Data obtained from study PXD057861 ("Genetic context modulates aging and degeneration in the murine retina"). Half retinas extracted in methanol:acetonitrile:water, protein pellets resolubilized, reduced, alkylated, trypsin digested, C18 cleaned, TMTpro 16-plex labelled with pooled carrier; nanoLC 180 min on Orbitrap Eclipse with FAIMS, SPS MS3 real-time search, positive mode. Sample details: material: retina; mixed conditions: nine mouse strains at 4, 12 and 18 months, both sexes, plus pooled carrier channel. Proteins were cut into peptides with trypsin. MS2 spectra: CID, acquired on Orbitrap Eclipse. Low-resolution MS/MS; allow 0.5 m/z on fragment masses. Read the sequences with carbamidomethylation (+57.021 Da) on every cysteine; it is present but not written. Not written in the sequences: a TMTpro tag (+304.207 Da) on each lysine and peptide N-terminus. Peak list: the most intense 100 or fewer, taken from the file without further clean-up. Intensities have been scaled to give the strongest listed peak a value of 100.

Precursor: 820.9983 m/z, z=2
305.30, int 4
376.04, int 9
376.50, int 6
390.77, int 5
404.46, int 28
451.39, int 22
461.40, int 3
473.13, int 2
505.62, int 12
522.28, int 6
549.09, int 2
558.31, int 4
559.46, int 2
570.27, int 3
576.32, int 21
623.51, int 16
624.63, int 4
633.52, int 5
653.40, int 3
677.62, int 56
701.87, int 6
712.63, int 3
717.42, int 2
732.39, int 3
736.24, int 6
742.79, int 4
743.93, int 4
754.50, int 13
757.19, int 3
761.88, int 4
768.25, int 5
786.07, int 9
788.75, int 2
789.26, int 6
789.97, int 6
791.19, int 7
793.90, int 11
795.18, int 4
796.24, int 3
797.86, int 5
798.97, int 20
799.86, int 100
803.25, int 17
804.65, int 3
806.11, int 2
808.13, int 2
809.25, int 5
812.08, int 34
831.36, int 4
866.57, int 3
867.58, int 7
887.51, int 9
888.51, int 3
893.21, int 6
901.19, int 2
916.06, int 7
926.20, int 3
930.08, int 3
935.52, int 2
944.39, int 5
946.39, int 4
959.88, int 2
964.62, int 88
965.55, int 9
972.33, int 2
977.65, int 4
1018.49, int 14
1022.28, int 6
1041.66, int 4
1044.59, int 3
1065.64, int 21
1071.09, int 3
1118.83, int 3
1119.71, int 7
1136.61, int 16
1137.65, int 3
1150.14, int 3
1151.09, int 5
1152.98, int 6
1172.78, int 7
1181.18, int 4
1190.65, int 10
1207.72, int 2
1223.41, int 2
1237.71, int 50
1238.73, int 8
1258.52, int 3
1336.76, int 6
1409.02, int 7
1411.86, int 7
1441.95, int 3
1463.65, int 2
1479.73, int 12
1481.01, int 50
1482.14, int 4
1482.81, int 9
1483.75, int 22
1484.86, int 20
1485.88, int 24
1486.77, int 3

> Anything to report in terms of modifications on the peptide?
No, there is none to report.

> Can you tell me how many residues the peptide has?
A total of 10 residues.

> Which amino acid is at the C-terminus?
Lysine, K.

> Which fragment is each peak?
404.46: b1, 451.39: y1, 522.28: y2, 558.31: b3-H2O, 576.32: b3, 623.51: y3, 624.63: y3 isotope, 677.62: b4, 754.50: y4, 812.08: precursor-H2O 2+, 867.58: y5, 887.51: b6, 888.51: b6 isotope, 964.62: y6, 965.55: y6 isotope, 1018.49: b7, 1065.64: y7, 1136.61: y8, 1137.65: y8 isotope, 1172.78: b9-H2O, 1190.65: b9, 1237.71: y9, 1238.73: y9 isotope

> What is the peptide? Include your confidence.
VTATPLMTAK (0.99)

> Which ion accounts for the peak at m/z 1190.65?
For m/z 1190.65, the assignment is b9: the first 9 residues (VTATPLMTA), charge 1+.

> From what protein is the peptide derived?
Pre-rRNA-processing protein TSR2 homolog (Tsr2, Q8C8T8), residues 122 to 131.

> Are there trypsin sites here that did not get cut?
Count: 0.